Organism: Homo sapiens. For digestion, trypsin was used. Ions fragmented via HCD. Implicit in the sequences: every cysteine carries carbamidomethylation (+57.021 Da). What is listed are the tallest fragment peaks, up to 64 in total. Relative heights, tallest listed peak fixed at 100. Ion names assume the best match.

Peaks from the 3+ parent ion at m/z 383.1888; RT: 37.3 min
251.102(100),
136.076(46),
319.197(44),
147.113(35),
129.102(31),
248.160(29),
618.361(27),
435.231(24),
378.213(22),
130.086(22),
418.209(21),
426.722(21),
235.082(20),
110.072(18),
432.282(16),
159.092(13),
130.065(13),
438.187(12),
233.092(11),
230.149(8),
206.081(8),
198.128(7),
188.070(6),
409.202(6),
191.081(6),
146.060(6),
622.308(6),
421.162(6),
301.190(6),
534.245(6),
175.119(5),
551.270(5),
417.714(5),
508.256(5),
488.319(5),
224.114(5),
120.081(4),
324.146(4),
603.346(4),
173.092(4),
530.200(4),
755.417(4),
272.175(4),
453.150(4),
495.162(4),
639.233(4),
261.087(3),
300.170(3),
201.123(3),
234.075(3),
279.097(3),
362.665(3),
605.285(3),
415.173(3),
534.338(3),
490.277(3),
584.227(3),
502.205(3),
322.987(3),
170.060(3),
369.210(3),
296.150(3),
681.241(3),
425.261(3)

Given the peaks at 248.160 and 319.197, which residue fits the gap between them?
The difference is 71.037, which corresponds to alanine (A), residue mass 71.037.

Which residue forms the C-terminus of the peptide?
Lysine, i.e. K.

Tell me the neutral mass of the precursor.
It is 1146.545 Da, since (m/z − 1.00728) × 3 gives that value.

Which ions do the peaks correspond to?
147.113 [y1]; 248.160 [y2]; 319.197 [y3]; 432.282 [y4]; 618.361 [y5]; 755.417 [y6]; 378.213 [y6++]; 435.231 [y7++]; 279.097 [b2]; 530.200 [b4]; 129.102 [y1-H2O]; 130.086 [y1-NH3]; 230.149 [y2-H2O]; 301.190 [y3-H2O]; 369.210 [y6-H2O++]; 426.722 [y7-NH3++]; 508.256 [y8-NH3++]; 261.087 [b2-H2O]; 251.102 [a2]; 502.205 [a4]; 173.092 [internal AT]; 272.175 [internal WL-CO]; 296.150 [internal HW-CO]; 300.170 [internal WL]; 324.146 [internal HW]; 415.173 [internal YNH]; 438.187 [internal NHW]; 551.270 [internal NHWL]; 110.072 [imm(H)]; 136.076 [imm(Y)]; 159.092 [imm(W)]

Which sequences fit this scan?
DYNHWLATK (99%)

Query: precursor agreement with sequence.
The m/z calculates to 383.1892, so the error is -1.1 ppm.